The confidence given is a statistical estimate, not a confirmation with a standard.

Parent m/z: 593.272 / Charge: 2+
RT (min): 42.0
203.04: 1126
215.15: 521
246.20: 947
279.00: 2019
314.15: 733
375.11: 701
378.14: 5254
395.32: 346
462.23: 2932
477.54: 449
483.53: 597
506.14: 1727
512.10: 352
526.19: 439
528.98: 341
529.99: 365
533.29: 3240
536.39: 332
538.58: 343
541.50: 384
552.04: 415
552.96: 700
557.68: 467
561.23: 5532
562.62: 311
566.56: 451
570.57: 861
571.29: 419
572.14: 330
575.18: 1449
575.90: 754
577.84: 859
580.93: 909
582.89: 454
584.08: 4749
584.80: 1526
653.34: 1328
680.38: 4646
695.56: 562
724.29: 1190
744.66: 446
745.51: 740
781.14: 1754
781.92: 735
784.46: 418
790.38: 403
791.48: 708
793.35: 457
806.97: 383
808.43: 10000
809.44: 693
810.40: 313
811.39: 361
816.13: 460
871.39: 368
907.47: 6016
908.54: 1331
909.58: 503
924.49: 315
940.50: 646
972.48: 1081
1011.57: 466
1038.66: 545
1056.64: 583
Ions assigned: {"246.20": "y2", "279.00": "b2", "375.11": "y3", "378.14": "b3", "462.23": "y4", "506.14": "b4", "533.29": "y5", "584.08": "precursor-H2O++", "653.34": "b5", "680.38": "y6", "724.29": "b6", "790.38": "y7-H2O", "793.35": "b7-H2O", "808.43": "y7", "809.44": "y7 13C", "811.39": "b7", "907.47": "y8", "908.54": "y8 13C", "940.50": "b8", "1011.57": "b9", "1038.66": "y9"}
Suggested sequence: M(+15.99)MVQFASEAR, probability 85%; MM(+15.99)VQFASEAR, probability 10%
Too few site-determining ions to place the modification firmly.
Theoretical neutral mass: 1184.5318 Da
Intensity explained: 61%
Cleavages seen: 9 of 9
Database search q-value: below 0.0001
Precursor neutral mass: 1184.529 Da

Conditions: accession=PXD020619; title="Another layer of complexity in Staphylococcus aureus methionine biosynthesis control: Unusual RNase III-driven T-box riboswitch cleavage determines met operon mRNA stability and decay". The sample was prepared from Staphylococcus aureus subsp. aureus str. Newman. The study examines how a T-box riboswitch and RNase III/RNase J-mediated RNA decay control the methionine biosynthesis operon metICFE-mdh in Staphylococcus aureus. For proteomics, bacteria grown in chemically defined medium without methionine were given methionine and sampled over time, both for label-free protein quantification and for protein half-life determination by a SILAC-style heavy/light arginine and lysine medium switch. Recorded for this sample: strain: Newman; material: cells; medium: chemically defined medium without methionine; treatment: methionine addition after methionine deprivation; dose: 10 mM methionine; time: 60 min after methionine addition; method: Orbitrap Elite, label-free. The protein sample was treated with trypsin for digestion. Ion dissociation was performed by CID. Fragment m/z values are accurate only to about 0.5.